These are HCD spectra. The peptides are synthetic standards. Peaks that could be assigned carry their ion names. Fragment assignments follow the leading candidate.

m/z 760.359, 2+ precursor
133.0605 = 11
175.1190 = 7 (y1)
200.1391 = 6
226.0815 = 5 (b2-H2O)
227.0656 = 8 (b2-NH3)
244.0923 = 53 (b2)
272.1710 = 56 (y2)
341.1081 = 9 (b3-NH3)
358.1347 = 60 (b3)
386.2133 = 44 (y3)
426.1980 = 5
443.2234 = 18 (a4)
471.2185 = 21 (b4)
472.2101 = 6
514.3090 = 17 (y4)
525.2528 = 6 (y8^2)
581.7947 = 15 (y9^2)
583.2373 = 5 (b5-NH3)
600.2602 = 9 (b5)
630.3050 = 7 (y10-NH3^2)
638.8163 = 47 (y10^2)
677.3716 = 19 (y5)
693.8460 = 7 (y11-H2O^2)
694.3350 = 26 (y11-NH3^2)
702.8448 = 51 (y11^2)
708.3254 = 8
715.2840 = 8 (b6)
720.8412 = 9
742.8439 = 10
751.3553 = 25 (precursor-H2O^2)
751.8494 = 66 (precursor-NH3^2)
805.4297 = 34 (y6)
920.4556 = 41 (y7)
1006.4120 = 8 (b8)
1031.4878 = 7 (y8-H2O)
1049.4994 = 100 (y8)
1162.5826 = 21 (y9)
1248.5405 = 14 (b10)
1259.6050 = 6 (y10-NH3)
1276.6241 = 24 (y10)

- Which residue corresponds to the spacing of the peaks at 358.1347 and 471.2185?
  The peaks are 113.0838 apart, matching leucine or isoleucine (L/I) with residue mass 113.0841.

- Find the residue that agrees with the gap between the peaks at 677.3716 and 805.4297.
  The gap comes to 128.0581. The residue that fits is glutamine (Q), residue mass 128.0586.

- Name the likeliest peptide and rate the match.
  * DQNIEDQYKNPR: 99%